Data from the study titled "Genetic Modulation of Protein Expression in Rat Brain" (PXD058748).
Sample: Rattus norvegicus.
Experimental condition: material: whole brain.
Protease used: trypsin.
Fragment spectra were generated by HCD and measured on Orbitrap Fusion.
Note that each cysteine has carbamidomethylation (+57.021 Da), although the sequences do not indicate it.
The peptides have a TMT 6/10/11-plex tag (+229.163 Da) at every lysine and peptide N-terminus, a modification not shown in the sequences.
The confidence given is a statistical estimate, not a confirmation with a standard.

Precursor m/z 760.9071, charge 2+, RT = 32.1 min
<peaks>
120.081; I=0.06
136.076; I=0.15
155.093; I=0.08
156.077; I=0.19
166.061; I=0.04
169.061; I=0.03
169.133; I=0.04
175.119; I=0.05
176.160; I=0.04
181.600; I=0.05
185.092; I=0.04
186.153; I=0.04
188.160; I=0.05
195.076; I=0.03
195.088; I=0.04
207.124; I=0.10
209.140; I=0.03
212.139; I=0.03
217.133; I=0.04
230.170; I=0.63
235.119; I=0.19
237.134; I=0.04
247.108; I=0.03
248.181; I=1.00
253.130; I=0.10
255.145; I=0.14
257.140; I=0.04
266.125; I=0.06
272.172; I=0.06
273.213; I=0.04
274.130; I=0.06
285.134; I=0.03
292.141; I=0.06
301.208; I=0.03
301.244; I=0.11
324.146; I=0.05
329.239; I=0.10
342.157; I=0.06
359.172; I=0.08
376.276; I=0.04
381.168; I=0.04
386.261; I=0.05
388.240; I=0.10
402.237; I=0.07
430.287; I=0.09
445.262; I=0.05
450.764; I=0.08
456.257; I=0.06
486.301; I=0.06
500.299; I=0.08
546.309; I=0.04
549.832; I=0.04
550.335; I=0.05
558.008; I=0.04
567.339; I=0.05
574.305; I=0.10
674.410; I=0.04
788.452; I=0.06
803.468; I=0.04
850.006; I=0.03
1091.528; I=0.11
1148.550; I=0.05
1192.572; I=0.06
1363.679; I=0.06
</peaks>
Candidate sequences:
1. VTPFNYNPSPR | firm, 99%
Modifications: only the fixed ones | Calculated mass: 1519.7986 Da | Mass error: +0.7 ppm | Bonds covered: 7 of 10 | Protein match: Adenomatous polyposis coli protein (Apc, P70478) | Observed mass: 1519.800 Da | Order not fixed by the main ion series: P3-F4, Y6-N7, P8-S9
Annotated peaks: 120.081 = imm. F, 136.076 = imm. Y, 175.119 = y1, 230.170 = whole tag, 255.145 = y2-NH3, 272.172 = y2, 301.244 = a1, 329.239 = b1, 430.287 = b2, 456.257 = y4, 674.410 = b4, 788.452 = b5, 1091.528 = y9, 1192.572 = y10